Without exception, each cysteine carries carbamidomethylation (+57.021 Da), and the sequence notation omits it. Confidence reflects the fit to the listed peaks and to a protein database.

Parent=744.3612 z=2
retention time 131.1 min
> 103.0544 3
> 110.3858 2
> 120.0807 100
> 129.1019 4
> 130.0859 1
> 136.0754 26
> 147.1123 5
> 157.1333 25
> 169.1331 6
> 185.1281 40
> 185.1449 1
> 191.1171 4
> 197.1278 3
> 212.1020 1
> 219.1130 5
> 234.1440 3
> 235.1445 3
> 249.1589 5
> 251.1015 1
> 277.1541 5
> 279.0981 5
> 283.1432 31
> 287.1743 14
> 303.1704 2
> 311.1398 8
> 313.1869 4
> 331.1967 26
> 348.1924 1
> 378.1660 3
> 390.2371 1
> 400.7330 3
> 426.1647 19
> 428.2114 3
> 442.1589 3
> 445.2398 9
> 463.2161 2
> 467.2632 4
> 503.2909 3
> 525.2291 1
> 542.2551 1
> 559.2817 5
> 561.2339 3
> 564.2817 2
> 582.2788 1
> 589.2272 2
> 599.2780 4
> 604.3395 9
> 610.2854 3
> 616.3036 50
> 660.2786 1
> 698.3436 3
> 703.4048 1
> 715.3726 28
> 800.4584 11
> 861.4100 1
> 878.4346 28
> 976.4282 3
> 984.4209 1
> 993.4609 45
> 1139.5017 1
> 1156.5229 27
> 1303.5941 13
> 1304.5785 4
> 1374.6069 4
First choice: LAFYDYVGNNPSK
Posterior probability: 99%
Elemental formula: C69H98N16O21
Monoisotopic mass: 1486.7092 Da
Error: -0.9 ppm
Explained intensity: 85%
Bond coverage: 11 of 12
Observed mass: 1486.708 Da
Marked peaks:
120.0807,imm(F)
616.3036,y(6)
993.4609,y(9)
185.1281,b(2)
283.1432,FY-CO internal
878.4346,y(8)
715.3726,y(7)
1156.5229,y(10)
136.0754,imm(Y)
331.1967,y(3)
157.1333,a(2)
426.1647,FYD internal
1303.5941,y(11)
445.2398,y(4)
311.1398,FY internal
279.0981,YD internal
219.1130,AF internal
559.2817,y(5)
147.1123,y(1)
599.2780,y(6)-NH3
191.1171,AF-CO internal
313.1869,y(3)-H2O
129.1019,y(1)-H2O
428.2114,y(4)-NH3
698.3436,y(7)-NH3
610.2854,b(5)
976.4282,y(9)-NH3
442.1589,YDY internal
234.1440,y(2)
378.1660,DYV internal
589.2272,FYDY internal
861.4100,y(8)-NH3
542.2551,y(5)-NH3
251.1015,YD-CO internal
212.1020,NP internal
130.0859,y(1)-NH3

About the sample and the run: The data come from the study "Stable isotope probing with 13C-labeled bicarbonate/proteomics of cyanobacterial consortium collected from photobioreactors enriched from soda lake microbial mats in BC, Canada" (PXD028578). The analysed material came from Phormidium sp. OSCR. Recorded for this sample: material: cell pellet; treatment: 13C-bicarbonate (2% 13C); setting: stirred photobioreactor, 16:8 h light:dark. The protease here was trypsin. Instrument = Q Exactive; fragmentation = HCD.